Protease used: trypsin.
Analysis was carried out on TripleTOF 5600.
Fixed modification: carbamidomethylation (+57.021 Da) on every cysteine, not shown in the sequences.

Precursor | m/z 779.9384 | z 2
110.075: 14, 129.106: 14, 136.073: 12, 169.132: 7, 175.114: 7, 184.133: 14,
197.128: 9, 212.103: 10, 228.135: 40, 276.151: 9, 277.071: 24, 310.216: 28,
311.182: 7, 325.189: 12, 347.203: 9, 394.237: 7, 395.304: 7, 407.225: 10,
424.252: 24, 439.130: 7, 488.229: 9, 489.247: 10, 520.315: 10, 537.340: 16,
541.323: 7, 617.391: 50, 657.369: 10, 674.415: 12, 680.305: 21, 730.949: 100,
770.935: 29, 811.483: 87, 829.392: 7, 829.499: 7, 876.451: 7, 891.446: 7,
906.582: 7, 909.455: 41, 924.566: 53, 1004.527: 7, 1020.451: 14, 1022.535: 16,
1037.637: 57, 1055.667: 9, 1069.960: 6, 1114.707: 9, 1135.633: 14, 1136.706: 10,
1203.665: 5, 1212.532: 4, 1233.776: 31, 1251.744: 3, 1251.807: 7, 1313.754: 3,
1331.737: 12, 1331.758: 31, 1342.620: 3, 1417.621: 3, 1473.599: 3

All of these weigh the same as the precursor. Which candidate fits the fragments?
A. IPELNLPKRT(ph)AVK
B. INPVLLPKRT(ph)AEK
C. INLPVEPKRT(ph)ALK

It's B: INPVLLPKRT(ph)AEK. Matches (b and y ions) = 0 for A, 9 for B and 4 for C.

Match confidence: 99%
Interpreted peaks:
mz,ion
169.132,PV-CO internal
197.128,PV internal
212.103,NP internal
228.135,b2
276.151,y2
325.189,b3
407.225,b4-NH3
424.252,b4
520.315,b5-NH3
537.340,b5
617.391,y11-H3PO4++
657.369,y11-H2O++
674.415,y12-H3PO4++
730.949,precursor-H3PO4++
770.935,precursor-H2O++
811.483,y7-H3PO4
891.446,y7-H2O
909.455,y7
924.566,y8-H3PO4
1004.527,y8-H2O
1022.535,y8
1037.637,y9-H3PO4
1114.707,b10-H3PO4
1135.633,y9
1136.706,y10-H3PO4
1233.776,y11-H3PO4
1313.754,y11-H2O
1331.737,y11